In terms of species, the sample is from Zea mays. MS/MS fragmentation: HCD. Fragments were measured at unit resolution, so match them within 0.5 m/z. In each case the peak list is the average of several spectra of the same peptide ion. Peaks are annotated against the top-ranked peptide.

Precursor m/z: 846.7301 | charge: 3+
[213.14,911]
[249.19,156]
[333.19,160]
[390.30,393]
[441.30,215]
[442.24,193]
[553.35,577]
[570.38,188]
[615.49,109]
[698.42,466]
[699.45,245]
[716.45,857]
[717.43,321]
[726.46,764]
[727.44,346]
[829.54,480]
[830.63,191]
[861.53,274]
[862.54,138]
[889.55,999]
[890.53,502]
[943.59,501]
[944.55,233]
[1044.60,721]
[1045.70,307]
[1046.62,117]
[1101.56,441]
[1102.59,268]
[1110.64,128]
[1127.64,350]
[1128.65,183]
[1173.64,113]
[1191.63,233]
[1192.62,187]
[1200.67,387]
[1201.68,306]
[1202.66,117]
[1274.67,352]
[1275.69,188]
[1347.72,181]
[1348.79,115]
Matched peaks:
y3 +GTR 333.19
y4 +G 390.30
y5 +Y 553.35
y6 +Y 716.45
y7 +L 829.54
y8 +N 943.59
y9 +T 1044.60
y10 +M(+15.99) 1191.63
b4 441.30
b5 +E 570.38
b7 +GV 726.46
b8 +Y 889.55
b10 +PD 1101.56
b11 +V 1200.67
b12 +F 1347.72
a8 861.53
y6-H2O or a7 698.42
y10-H2O or b21-H2O++ 1173.64
y6 iso1 717.43
b7 iso1 727.44
y7 iso1 830.63
b8 iso1 890.53
y8 iso1 944.55
y9 iso1 1045.70
b10 iso1 1102.59
y10 iso1 1192.62
b11 iso1 1201.68
b12 iso1 1348.79
Candidate: HVFGEGVYPDVFM(+15.99)TNLYYGGTR 0.99
PTMs: oxidation on M13 | Theoretical neutral mass: 2537.1685 Da | Bonds covered: 14 of 21 | Residues whose order the peaks leave open: H1-G4, G6-V7, P9-D10, G20-R22